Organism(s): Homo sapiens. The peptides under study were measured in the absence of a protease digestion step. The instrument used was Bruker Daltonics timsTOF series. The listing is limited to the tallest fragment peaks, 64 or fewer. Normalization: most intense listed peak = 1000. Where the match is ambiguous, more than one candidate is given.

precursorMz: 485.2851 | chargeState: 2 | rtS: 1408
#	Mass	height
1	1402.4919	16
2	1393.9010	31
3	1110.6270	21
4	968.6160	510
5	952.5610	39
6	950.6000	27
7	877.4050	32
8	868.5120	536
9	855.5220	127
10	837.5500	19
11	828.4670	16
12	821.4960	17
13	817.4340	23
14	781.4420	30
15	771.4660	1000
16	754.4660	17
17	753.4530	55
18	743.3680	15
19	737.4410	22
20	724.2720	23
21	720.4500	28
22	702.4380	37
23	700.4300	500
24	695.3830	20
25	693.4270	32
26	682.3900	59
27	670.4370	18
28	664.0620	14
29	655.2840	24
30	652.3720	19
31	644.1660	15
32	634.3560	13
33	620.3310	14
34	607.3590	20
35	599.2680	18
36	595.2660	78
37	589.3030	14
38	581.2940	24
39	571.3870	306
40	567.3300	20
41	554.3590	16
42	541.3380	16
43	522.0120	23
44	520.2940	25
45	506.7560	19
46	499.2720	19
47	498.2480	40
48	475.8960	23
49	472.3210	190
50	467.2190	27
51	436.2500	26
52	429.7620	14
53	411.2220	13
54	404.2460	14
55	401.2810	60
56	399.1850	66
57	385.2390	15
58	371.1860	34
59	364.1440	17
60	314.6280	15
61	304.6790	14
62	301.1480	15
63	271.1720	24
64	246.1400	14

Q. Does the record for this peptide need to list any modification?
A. No, nothing to report.

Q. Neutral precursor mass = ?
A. First m/z − 1.00728, then × 2: 968.556 Da.

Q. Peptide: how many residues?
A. Its length is 9 residues.

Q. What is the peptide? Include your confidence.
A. TPAEVALIR [confident]

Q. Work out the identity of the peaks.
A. y2-NH3 271.1720 | a4 371.1860 | b4 399.1850 | y3 401.2810 | y4 472.3210 | b5 498.2480 | y5-NH3 554.3590 | y5 571.3870 | y6 700.4300 | y7-H2O 753.4530 | y7-H2O M+1 754.4660 | y7 771.4660 | y8 868.5120

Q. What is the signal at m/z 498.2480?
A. The peak at m/z 498.2480 is the ion b5, which here means the first 5 residues (TPAEV), charge 1+.

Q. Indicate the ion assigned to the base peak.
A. The peak at m/z 771.4660 comes from y7, that is, the last 7 residues (AEVALIR), charge 1+.

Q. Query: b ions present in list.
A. b4 and b5.

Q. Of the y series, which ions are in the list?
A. y3, y4, y5, y6, y7 and y8.